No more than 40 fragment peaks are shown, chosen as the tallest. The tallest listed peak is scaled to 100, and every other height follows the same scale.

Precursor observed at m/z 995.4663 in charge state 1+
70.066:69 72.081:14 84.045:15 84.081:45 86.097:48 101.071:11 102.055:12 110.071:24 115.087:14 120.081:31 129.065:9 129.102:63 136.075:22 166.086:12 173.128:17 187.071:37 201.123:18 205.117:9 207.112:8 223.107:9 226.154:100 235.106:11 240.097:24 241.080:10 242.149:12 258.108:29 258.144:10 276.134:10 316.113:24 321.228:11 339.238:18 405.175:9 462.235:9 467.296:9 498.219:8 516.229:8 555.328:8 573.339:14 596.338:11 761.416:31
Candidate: SLGEEQFSV - 99%
Mods: none
Molecular formula: C43H66N10O17
Calculated monoisotopic mass: 994.4607 Da
Mass error: -1.7 ppm
Bond coverage: 4 of 8
Source protein: N-acetyltransferase ESCO2 (ESCO2, Q56NI9)
Protein positions: 339-347
Protein's organism: Homo sapiens
Residues the ladder does not order: S1-L2, Q6-F7, S8-V9
Matched peaks:
72.08	imm. V
84.05	imm. E-H2O
86.10	imm. L/I
101.07	imm. Q
102.06	imm. E
120.08	imm. F
173.13	a2
201.12	b2
205.12	y2
258.14	b3
316.11	internal-GEE
405.18	internal-EQF
462.24	y4-H2O
498.22	b5-H2O
516.23	b5

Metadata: Sample organism: Homo sapiens. The workflow contained no protease digestion step. Tandem mass spectra were obtained on Q Exactive.